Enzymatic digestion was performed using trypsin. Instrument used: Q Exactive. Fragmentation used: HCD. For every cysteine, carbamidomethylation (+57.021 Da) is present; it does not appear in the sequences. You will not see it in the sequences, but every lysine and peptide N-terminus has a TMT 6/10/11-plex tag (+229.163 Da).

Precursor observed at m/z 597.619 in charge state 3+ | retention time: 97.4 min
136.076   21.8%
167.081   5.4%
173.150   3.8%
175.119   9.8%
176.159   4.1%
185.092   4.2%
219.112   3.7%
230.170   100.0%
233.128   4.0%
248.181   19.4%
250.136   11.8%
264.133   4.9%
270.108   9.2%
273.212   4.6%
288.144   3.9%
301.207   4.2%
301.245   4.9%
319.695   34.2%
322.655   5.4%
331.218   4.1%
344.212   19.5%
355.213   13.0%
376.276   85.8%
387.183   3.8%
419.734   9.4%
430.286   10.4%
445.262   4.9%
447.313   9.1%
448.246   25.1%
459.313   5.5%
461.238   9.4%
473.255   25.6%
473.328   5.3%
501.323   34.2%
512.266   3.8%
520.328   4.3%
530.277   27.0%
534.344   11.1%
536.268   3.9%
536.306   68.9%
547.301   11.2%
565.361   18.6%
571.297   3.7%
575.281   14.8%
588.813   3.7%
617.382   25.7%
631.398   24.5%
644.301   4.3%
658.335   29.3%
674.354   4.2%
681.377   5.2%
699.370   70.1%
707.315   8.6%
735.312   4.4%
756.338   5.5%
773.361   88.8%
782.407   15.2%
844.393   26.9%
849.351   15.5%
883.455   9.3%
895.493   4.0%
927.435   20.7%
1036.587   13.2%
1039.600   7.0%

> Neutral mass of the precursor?
M = (m/z − 1.00728) × 3 = 1789.835 Da.

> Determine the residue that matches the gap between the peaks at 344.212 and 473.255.
The difference is 129.043, which corresponds to glutamate (E), residue mass 129.043.

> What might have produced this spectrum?
NEGQDATM[+15.9949]YCK [0.99]

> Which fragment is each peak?
230.170 → intact tag
773.361 → b5
376.276 → y1
699.370 → y3
536.306 → y2
658.335 → b4
530.277 → b3
844.393 → b6
473.255 → b2
136.076 → immonium Y
927.435 → b7-H2O
344.212 → b1
782.407 → y4-CH4SO
883.455 → y5-CH4SO
756.338 → b5-NH3
445.262 → a2
512.266 → b3-H2O

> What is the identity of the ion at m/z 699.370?
Ion y3 is the peak at m/z 699.370: the last 3 residues (YCK), charge 1+.

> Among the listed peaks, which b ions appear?
b1, b2, b3, b4, b5 and b6.